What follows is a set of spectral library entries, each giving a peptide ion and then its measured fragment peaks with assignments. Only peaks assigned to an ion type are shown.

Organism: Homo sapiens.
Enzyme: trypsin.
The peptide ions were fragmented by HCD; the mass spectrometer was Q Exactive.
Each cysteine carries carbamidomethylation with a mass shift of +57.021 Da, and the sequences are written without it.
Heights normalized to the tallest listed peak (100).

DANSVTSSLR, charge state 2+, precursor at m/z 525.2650
(159.076; 33) <a_2>
(174.087; 4) <NS-CO internal>
(175.119; 17) <y_1>
(186.087; 4) <AN internal>
(187.071; 23) <b_2>
(202.082; 9) <NS internal>
(283.104; 4) <b_3-H2O>
(288.203; 4) <y_2>
(301.114; 9) <b_3>
(370.135; 20) <b_4-H2O>
(375.235; 7) <y_3>
(388.145; 9) <b_4>
(462.267; 20) <y_4>
(469.206; 4) <b_5-H2O>
(563.315; 100) <y_5>
(662.383; 42) <y_6>
(749.414; 38) <y_7>
(845.446; 4) <y_8-H2O>
(846.433; 10) <y_8-NH3>
(863.457; 18) <y_8>
Confidence: 99%